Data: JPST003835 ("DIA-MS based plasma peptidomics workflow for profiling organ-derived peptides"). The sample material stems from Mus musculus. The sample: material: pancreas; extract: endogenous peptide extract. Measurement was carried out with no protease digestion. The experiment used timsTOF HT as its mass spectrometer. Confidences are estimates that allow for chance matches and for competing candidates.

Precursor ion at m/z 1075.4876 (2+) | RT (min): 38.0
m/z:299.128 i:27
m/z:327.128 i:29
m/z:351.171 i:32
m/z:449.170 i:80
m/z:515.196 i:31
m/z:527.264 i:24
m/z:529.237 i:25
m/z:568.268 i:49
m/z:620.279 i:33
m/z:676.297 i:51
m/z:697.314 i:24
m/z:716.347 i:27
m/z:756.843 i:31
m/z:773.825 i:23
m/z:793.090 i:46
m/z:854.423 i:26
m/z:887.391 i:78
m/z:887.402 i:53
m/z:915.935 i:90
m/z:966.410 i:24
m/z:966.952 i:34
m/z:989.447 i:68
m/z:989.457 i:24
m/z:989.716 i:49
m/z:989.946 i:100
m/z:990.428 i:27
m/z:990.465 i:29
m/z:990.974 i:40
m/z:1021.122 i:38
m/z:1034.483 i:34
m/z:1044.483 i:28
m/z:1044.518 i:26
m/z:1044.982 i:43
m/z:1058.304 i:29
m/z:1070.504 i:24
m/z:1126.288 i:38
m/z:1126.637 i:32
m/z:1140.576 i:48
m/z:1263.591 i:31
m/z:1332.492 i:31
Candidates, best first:
- MSQTVGHLDFFPNGGIEM(ox)PG: 0.90
PTMs: oxidation on M18; Calculated monoisotopic mass: 2148.9609 Da; Bond coverage: 6 of 19; Protein match: Pancreatic triacylglycerol lipase (Pnlip, Q6P8U6); Organism: Mus musculus; Measured neutral mass: 2148.961 Da; Order not shown by the fragments: M1-L8, D9-F11, P12-N13, G14-I16, P19-G20
What each peak is:
m/z:299.128 i:27 label:none
m/z:327.128 i:29 label:none
m/z:351.171 i:32 label:none
m/z:449.170 i:80 label:y4
m/z:515.196 i:31 label:none
m/z:527.264 i:24 label:none
m/z:529.237 i:25 label:b5-18
m/z:568.268 i:49 label:none
m/z:620.279 i:33 label:none
m/z:676.297 i:51 label:y7
m/z:697.314 i:24 label:none
m/z:716.347 i:27 label:none
m/z:756.843 i:31 label:none
m/z:773.825 i:23 label:none
m/z:793.090 i:46 label:none
m/z:854.423 i:26 label:b8
m/z:887.391 i:78 label:y9
m/z:887.402 i:53 label:none
m/z:915.935 i:90 label:b17^2
m/z:966.410 i:24 label:none
m/z:966.952 i:34 label:none
m/z:989.447 i:68 label:b18^2
m/z:989.457 i:24 label:none
m/z:989.716 i:49 label:none
m/z:989.946 i:100 label:b18^2 iso1
m/z:990.428 i:27 label:none
m/z:990.465 i:29 label:none
m/z:990.974 i:40 label:none
m/z:1021.122 i:38 label:none
m/z:1034.483 i:34 label:none
m/z:1044.483 i:28 label:none
m/z:1044.518 i:26 label:none
m/z:1044.982 i:43 label:none
m/z:1058.304 i:29 label:none
m/z:1070.504 i:24 label:none
m/z:1126.288 i:38 label:none
m/z:1126.637 i:32 label:none
m/z:1140.576 i:48 label:none
m/z:1263.591 i:31 label:b11
m/z:1332.492 i:31 label:none